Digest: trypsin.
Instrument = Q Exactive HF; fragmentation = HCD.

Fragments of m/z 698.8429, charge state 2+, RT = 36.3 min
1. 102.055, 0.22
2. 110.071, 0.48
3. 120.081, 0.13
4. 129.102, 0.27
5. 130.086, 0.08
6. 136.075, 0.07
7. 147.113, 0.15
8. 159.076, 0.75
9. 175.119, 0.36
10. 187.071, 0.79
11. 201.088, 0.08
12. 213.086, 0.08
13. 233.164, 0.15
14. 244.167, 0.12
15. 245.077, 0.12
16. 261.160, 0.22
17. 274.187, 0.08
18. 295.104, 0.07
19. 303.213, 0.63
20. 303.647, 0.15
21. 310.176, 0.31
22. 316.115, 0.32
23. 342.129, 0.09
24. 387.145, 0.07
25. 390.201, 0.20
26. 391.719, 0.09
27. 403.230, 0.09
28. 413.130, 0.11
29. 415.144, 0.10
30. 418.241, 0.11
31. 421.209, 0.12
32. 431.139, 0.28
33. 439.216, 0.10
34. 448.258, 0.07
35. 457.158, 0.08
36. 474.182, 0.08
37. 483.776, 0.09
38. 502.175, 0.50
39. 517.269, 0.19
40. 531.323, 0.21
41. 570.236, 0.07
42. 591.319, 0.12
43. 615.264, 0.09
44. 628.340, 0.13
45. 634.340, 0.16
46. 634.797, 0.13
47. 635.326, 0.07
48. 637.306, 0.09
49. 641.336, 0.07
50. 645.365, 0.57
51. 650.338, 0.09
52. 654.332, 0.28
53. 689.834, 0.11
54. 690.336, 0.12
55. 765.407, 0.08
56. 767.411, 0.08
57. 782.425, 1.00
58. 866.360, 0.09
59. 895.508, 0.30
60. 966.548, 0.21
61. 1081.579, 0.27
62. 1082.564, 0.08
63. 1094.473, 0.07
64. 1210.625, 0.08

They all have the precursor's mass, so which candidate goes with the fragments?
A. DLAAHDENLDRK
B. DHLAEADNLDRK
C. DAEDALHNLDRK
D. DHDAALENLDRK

DAEDALHNLDRK, listed as C.

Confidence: secure, 99%
Fragment ions: {"imm E": 102.055, "imm H": 110.071, "y1-H2O": 129.102, "y1-NH3": 130.086, "y1": 147.113, "a2": 159.076, "b2": 187.071, "int(AE)": 201.088, "int(ED)": 245.077, "y2": 303.213, "b3": 316.115, "y6 2+": 391.719, "b4-H2O": 413.130, "y3": 418.241, "b4": 431.139, "y7 2+": 448.258, "a5": 474.182, "y8 2+": 483.776, "b5": 502.175, "y4": 531.323, "b6": 615.264, "y5-NH3": 628.340, "y11 2+": 641.336, "y5": 645.365, "parent-H2O 2+": 689.834, "parent-NH3 2+": 690.336, "y6-NH3": 765.407, "y6": 782.425, "b8": 866.360, "y7": 895.508, "y8": 966.548, "y9": 1081.579, "b10": 1094.473, "y10": 1210.625}